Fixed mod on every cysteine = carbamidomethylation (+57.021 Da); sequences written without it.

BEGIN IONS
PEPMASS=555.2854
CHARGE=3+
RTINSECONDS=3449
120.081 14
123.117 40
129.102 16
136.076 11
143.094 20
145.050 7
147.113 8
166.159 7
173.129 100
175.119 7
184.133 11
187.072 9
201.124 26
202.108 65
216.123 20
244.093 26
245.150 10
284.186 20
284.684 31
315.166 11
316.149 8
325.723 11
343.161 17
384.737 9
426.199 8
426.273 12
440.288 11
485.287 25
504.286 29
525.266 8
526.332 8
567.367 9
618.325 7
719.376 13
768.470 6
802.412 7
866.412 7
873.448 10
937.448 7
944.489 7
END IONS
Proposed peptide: TVDAGVLAAM[Oxidation]TNPM[Oxidation]LK (confidence 99%)
PTMs: oxidation on M10 and oxidation on M14
Calculated monoisotopic mass: 1662.8321 Da
Error: +1.4 ppm
Intensity explained: 46%
Bonds covered: 8 of 15
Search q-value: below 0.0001
Measured neutral mass: 1662.834 Da
Annotated peaks: 147.113: y1 | 504.286: y4 | 618.325: y5 | 719.376: y6 | 866.412: y7 | 937.448: y8 | 201.124: b2 | 316.149: b3 | 129.102: y1-H2O | 440.288: y4-CH4SO | 802.412: y7-CH4SO | 873.448: y8-CH4SO | 944.489: y9-CH4SO | 426.199: b5-H2O | 525.266: b6-H2O | 173.129: a2 | 244.093: internal-DAG | 343.161: internal-VDAG

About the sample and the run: The sample was taken from Ectocarpus siliculosus. The protease here was trypsin. The spectra come from Q Exactive HF-X, and fragmentation was by HCD.